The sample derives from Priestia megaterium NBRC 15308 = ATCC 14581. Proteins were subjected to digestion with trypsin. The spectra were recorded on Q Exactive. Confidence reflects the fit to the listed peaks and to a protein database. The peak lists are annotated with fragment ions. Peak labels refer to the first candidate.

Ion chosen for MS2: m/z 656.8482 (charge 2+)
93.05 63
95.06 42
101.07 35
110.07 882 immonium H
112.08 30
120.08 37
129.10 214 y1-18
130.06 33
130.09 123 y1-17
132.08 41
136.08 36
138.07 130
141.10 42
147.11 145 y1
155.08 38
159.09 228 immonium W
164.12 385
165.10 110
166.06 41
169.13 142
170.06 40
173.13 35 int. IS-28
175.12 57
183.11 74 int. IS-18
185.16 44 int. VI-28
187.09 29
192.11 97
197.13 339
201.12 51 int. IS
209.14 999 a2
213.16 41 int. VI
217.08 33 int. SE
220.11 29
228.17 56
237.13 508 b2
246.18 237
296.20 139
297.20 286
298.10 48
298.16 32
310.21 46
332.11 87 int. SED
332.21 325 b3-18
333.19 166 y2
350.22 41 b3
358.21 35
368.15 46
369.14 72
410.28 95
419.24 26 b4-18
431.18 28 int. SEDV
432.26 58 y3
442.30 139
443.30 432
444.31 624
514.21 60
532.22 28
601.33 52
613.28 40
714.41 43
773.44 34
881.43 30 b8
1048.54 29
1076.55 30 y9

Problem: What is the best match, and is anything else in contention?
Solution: HVISISEDVWK
Chance of being right: 99%
Other contenders: none